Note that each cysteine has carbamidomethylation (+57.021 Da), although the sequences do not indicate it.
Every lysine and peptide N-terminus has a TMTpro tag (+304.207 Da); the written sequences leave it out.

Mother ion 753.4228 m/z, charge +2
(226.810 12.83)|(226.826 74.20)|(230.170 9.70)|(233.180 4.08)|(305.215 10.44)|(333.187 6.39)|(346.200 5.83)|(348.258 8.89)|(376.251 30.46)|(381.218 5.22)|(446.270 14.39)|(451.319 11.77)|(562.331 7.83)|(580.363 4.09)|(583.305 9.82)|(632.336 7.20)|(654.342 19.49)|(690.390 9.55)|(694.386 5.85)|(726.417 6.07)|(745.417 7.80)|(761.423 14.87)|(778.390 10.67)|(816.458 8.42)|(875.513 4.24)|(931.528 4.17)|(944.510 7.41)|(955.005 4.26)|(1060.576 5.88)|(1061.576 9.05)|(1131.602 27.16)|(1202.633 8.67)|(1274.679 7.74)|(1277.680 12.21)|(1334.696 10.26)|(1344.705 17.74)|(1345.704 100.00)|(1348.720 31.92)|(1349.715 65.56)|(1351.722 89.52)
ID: AWQALGEITGR
Conf.: 0.99
Modified residues: only the fixed ones | Formula: C61[13C]7H109N17[15N]2O19 | Monoisotopic mass: 1504.8323 Da | Share of listed intensity explained: 20% | Bond coverage: 8 of 10 | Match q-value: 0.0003 | Measured neutral mass: 1504.831 Da | Order taken from the database: T9-R11
Peak identities:
305.215,cleaved tag
333.187,y3
348.258,a1
376.251,b1
446.270,y4
562.331,b2
632.336,y6
690.390,b3
745.417,y7
761.423,b4
816.458,y8
931.528,b6
944.510,y9
1060.576,b7

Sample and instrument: Digested with trypsin. Measurements were performed with Orbitrap Fusion Lumos as the instrument.